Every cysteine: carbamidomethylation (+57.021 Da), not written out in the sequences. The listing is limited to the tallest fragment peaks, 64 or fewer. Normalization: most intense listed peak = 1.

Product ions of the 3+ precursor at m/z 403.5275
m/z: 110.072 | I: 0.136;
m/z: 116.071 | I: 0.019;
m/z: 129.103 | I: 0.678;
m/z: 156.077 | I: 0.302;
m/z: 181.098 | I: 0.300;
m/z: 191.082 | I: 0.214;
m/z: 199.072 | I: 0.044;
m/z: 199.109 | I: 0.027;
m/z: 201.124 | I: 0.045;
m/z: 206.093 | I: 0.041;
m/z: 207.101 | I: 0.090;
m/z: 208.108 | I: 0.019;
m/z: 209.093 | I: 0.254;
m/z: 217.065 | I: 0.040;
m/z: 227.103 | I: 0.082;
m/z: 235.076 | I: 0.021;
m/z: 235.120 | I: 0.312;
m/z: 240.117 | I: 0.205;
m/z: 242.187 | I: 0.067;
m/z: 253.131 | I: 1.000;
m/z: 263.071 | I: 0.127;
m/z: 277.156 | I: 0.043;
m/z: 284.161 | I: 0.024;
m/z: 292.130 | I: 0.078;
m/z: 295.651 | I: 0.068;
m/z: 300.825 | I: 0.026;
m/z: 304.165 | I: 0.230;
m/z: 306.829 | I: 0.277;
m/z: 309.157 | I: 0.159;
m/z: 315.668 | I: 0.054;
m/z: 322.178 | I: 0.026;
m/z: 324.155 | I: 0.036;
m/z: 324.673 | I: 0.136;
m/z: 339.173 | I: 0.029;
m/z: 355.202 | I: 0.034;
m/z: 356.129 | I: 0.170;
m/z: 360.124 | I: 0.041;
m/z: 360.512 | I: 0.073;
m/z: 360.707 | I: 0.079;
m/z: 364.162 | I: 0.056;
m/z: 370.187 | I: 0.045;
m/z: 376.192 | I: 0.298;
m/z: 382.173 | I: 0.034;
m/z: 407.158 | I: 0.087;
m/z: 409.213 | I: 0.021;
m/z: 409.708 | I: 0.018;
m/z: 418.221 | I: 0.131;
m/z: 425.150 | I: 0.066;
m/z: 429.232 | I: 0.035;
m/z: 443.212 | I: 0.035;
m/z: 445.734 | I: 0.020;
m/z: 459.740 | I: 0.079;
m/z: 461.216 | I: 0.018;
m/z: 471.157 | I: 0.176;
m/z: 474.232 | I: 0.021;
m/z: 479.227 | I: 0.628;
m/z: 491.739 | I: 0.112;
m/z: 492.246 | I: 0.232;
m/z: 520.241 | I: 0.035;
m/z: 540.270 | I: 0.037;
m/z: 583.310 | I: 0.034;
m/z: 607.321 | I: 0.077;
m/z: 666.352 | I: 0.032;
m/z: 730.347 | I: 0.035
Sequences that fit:
1) EPM(+15.99)DLKPEPH (very high)
Molecular formula: C52H81N13O18S | Theoretical neutral mass: 1207.5543 Da | Precursor error: +5.2 ppm | Intensity explained: 59% | From protein: E3 ubiquitin-protein ligase RNF25 (RNF25, Q96BH1) | Location: 381-390 | Protein's organism: Homo sapiens
Identified fragments:
m/z: 110.072 | I: 0.136 = immonium H;
m/z: 116.071 | I: 0.019 = n/a;
m/z: 129.103 | I: 0.678 = n/a;
m/z: 156.077 | I: 0.302 = y1;
m/z: 181.098 | I: 0.300 = n/a;
m/z: 191.082 | I: 0.214 = n/a;
m/z: 199.072 | I: 0.044 = n/a;
m/z: 199.109 | I: 0.027 = a2;
m/z: 201.124 | I: 0.045 = n/a;
m/z: 206.093 | I: 0.041 = n/a;
m/z: 207.101 | I: 0.090 = n/a;
m/z: 208.108 | I: 0.019 = n/a;
m/z: 209.093 | I: 0.254 = b2-H2O;
m/z: 217.065 | I: 0.040 = n/a;
m/z: 227.103 | I: 0.082 = b2;
m/z: 235.076 | I: 0.021 = int. M(+15.99)D-CO;
m/z: 235.120 | I: 0.312 = y2-H2O;
m/z: 240.117 | I: 0.205 = y4^2;
m/z: 242.187 | I: 0.067 = int. LK;
m/z: 253.131 | I: 1.000 = y2;
m/z: 263.071 | I: 0.127 = int. M(+15.99)D;
m/z: 277.156 | I: 0.043 = n/a;
m/z: 284.161 | I: 0.024 = n/a;
m/z: 292.130 | I: 0.078 = n/a;
m/z: 295.651 | I: 0.068 = y5-NH3^2;
m/z: 300.825 | I: 0.026 = n/a;
m/z: 304.165 | I: 0.230 = y5^2;
m/z: 306.829 | I: 0.277 = n/a;
m/z: 309.157 | I: 0.159 = n/a;
m/z: 315.668 | I: 0.054 = n/a;
m/z: 322.178 | I: 0.026 = n/a;
m/z: 324.155 | I: 0.036 = int. PEP;
m/z: 324.673 | I: 0.136 = n/a;
m/z: 339.173 | I: 0.029 = n/a;
m/z: 355.202 | I: 0.034 = int. KPE;
m/z: 356.129 | I: 0.170 = b3-H2O;
m/z: 360.124 | I: 0.041 = int. PM(+15.99)D;
m/z: 360.512 | I: 0.073 = y9^3;
m/z: 360.707 | I: 0.079 = y6^2;
m/z: 364.162 | I: 0.056 = y3-H2O;
m/z: 370.187 | I: 0.045 = n/a;
m/z: 376.192 | I: 0.298 = n/a;
m/z: 382.173 | I: 0.034 = y3;
m/z: 407.158 | I: 0.087 = n/a;
m/z: 409.213 | I: 0.021 = y7-H2O^2;
m/z: 409.708 | I: 0.018 = y7-NH3^2;
m/z: 418.221 | I: 0.131 = y7^2;
m/z: 425.150 | I: 0.066 = n/a;
m/z: 429.232 | I: 0.035 = n/a;
m/z: 443.212 | I: 0.035 = n/a;
m/z: 445.734 | I: 0.020 = n/a;
m/z: 459.740 | I: 0.079 = y8-CH4SO^2;
m/z: 461.216 | I: 0.018 = y4-H2O;
m/z: 471.157 | I: 0.176 = b4-H2O;
m/z: 474.232 | I: 0.021 = n/a;
m/z: 479.227 | I: 0.628 = y4;
m/z: 491.739 | I: 0.112 = y8^2;
m/z: 492.246 | I: 0.232 = n/a;
m/z: 520.241 | I: 0.035 = n/a;
m/z: 540.270 | I: 0.037 = y9^2;
m/z: 583.310 | I: 0.034 = n/a;
m/z: 607.321 | I: 0.077 = y5;
m/z: 666.352 | I: 0.032 = b6-CH4SO;
m/z: 730.347 | I: 0.035 = b6

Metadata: Taxonomy: Homo sapiens. Fragmentation used: HCD.